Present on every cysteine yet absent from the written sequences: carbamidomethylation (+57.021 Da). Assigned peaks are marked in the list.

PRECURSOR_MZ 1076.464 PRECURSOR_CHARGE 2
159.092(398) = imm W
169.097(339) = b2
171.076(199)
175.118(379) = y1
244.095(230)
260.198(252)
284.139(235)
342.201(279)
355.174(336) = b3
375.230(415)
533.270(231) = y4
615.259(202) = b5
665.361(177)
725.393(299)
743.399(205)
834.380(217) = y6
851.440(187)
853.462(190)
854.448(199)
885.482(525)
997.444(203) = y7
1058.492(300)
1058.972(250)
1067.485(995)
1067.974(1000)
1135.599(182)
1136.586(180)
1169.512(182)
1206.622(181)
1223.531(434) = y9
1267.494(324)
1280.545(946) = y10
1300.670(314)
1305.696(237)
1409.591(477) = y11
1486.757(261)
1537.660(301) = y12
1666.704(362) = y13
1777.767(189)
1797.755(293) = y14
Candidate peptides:
#1 APWMEQEGPEYWDEQTR, more likely than not
#2 APWMEQEGPEYWDQETR, less likely
Different peptides fit this precursor.

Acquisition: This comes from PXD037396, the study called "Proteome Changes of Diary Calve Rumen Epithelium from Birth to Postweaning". This one is from Bos taurus. Sample details: strain: Holstein; material: rumen epithelium. Protein digestion was performed with trypsin. The instrument in this experiment was Q Exactive HF; ions were fragmented by HCD.